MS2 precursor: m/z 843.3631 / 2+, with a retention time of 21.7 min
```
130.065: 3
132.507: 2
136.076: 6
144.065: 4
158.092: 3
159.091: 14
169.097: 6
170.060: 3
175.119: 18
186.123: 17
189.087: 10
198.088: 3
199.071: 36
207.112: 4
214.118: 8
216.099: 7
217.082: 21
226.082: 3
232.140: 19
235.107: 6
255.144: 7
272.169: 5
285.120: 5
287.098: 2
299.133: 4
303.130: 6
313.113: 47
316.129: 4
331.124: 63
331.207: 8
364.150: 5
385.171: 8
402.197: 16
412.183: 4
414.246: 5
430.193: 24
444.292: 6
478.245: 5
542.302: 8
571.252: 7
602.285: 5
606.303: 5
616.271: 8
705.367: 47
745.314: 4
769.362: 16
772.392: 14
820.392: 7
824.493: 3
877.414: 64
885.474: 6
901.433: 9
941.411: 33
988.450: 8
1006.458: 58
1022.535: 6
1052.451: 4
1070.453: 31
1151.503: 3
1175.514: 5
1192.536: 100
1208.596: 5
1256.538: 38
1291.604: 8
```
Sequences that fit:
1. DTNVWEGDYQM[Oxidation]VGR: firm, 99%
Monoisotopic mass: 1684.7151 Da
Precursor mass error: -2.1 ppm
Explained intensity: 84%
Neutral mass: 1684.712 Da
Order taken from the database: D1-T2, G7-D8
Interpreted peaks:
* 1192.536 = y10-CH4SO
* 877.414 = y8-CH4SO
* 331.124 = b3
* 1006.458 = y9-CH4SO
* 705.367 = y6-CH4SO
* 313.113 = b3-H2O
* 1256.538 = y10
* 199.071 = b2-H2O
* 941.411 = y8
* 1070.453 = y9
* 430.193 = b4
* 217.082 = b2
* 232.140 = y2
* 175.119 = y1
* 186.123 = int. NV-CO
* 769.362 = y6
* 402.197 = a4
* 159.091 = imm. W
* 189.087 = a2
* 1291.604 = y11-CH4SO
* 331.207 = y3
* 214.118 = int. NV
* 542.302 = y5-CH4SO
* 616.271 = b5
* 820.392 = y7-CH4SO
* 216.099 = int. TN
* 136.076 = imm. Y
* 303.130 = a3
* 414.246 = y4-CH4SO
* 606.303 = y5
* 478.245 = y4
* 412.183 = b4-H2O
* 1052.451 = y9-H2O
* 316.129 = int. WE
* 745.314 = b6
* 158.092 = y1-NH3
* 198.088 = int. TN-H2O

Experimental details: Peptides were produced with trypsin as the protease. Fragmentation was carried out by HCD.